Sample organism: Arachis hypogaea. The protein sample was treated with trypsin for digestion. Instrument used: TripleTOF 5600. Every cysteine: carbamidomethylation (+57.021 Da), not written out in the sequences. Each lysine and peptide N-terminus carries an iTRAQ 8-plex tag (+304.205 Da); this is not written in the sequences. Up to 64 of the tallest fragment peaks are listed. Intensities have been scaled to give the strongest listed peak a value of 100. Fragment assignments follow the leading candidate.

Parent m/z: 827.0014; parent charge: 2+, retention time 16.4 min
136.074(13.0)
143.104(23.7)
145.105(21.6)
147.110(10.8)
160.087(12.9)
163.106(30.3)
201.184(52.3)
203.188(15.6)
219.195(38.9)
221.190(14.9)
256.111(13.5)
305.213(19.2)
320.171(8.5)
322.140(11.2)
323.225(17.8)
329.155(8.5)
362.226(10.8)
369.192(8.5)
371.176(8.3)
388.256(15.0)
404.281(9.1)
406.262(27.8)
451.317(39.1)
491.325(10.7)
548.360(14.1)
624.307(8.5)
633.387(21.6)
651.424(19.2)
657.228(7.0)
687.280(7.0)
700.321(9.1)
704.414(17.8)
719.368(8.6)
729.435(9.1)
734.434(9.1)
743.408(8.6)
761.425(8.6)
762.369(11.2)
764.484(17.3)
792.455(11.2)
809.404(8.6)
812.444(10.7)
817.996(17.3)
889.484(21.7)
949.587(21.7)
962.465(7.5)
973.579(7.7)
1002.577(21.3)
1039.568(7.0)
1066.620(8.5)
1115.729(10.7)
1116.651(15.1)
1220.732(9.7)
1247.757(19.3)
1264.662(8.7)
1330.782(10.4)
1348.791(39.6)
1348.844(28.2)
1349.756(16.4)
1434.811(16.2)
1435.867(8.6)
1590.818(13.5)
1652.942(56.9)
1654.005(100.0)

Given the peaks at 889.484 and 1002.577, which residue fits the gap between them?
The distance between the peaks is 113.093, which fits the residue mass of leucine or isoleucine (L/I), 113.084.

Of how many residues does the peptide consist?
Number of residues: 10.

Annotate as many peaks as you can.
451.317 = y1+ +K, 651.424 = y3+ +IS, 949.587 = y6+ +GQI, 1247.757 = y9+ +LNA, 406.262 = b1+ +T, 633.387 = b3+ +LN, 704.414 = b4+ +A, 761.425 = b5+ +G, 889.484 = b6+ +Q, 1002.577 = b7+ +I, 1116.651 = y8-H2O+, 817.996 = prec-H2O++, 305.213 = intact tag

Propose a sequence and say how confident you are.
1) TLNAGQIISK, probability 0.95

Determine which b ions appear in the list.
b1, b3, b4, b5, b6 and b7.

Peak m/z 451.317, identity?
m/z 451.317 is assigned as y1+, that is, the last residue (K), charge 1+.

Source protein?
Clathrin heavy chain (Ahy_A07g031850, A0A445C5B9), residues 232 to 241; it is shared, with other genes numbering 2.

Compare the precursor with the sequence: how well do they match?
Using the theoretical m/z of 827.0114, one obtains an error of -12.1 ppm.